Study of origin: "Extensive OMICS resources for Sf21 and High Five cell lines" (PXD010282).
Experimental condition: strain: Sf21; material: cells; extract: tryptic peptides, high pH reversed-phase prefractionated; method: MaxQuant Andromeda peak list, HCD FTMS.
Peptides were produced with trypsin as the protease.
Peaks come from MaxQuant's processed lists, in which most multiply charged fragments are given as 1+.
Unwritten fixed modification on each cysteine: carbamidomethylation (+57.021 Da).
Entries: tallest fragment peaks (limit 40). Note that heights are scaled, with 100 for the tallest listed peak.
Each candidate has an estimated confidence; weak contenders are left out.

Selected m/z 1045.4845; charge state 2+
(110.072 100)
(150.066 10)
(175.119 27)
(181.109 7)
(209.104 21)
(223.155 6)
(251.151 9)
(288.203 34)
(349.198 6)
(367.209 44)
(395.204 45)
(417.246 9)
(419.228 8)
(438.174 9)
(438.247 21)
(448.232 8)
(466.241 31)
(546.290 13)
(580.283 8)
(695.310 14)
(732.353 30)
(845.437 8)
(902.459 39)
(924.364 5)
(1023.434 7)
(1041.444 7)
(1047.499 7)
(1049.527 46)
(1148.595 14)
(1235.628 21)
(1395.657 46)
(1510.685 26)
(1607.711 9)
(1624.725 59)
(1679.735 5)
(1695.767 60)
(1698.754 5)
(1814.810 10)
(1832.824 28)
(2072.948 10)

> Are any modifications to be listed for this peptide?
No.

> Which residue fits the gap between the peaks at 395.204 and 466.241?
Observed 71.037, residue mass 71.037, matched to alanine (A).

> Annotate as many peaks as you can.
175.119,y1
288.203,y2
417.246,y3
546.290,y4
732.353,y6
845.437,y7
902.459,y8
1049.527,y9
1148.595,y10
1235.628,y11
1395.657,y12
1510.685,y13
1624.725,y14
1695.767,y15
1832.824,y16
395.204,b4
466.241,b5
580.283,b6
695.310,b7
1041.444,b10
1607.711,y14-17
1814.810,y16-18
448.232,b5-18
924.364,b9-18
1023.434,b10-18
367.209,a4
438.247,a5
181.109,int(HA-28)
209.104,int(HA)
223.155,int(LH-28)
251.151,int(LH)
438.174,int(HAND)
110.072,imm(H)

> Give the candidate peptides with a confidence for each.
{"GSLHANDCSVFGLGEEEIR": "99%"}

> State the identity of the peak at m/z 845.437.
What appears at m/z 845.437 is y7, namely the last 7 residues (LGEEEIR), charge 1+.

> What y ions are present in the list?
y1, y2, y3, y4, y6, y7, y8, y9, y10, y11, y12, y13, y14, y15 and y16.